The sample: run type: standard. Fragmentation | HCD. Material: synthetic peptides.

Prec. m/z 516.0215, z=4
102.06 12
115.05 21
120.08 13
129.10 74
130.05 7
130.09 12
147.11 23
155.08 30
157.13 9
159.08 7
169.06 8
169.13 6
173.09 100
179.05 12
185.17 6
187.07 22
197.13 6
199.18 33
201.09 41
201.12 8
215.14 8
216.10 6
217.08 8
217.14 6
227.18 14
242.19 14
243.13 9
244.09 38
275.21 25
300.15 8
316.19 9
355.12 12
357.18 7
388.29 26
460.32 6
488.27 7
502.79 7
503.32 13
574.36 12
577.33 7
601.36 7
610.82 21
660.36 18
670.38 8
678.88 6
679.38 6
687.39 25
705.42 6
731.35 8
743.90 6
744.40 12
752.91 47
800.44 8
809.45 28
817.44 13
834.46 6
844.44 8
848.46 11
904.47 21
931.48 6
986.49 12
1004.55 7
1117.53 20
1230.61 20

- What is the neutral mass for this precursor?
  Applying (m/z − 1.00728) × 4 yields 2060.057 Da.

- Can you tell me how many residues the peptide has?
  Length: 19 residues.

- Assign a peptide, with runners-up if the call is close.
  {"AEGGELMSRLLSENADLKK": 0.99}

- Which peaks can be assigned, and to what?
  147.11 -> y1 +K, 275.21 -> y2 +K, 388.29 -> y3 +L, 503.32 -> y4 +D, 574.36 -> y5 +A, 817.44 -> y7 +EN, 904.47 -> y8 +S, 687.39 -> y12 2+, 752.91 -> y13 2+ +M, 809.45 -> y14 2+ +L, 201.09 -> b2 +AE, 129.10 -> y1-H2O, 130.09 -> y1-NH3, 678.88 -> y12-NH3 2+, 743.90 -> y13-H2O 2+, 744.40 -> y13-NH3 2+, 173.09 -> a2, 115.05 -> internal GG, 159.08 -> internal EG-CO, 169.06 -> internal EG-H2O, 187.07 -> internal EG, 199.18 -> internal LL-CO, 215.14 -> internal EL-CO, 216.10 -> internal EN-CO, 217.08 -> internal SE, 227.18 -> internal LL, 242.19 -> internal LK, 243.13 -> internal EL, 244.09 -> internal EN, 300.15 -> internal GEL, 357.18 -> internal GGEL, 488.27 -> internal LMSR, 102.06 -> E immonium, 679.38 -> y12-NH3 2+ isotope

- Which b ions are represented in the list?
  b2.

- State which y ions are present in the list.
  y1, y2, y3, y4, y5, y7, y8, y12, y13 and y14.

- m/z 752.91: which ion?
  For m/z 752.91, the assignment is y13 2+: the last 13 residues (MSRLLSENADLKK), charge 2+.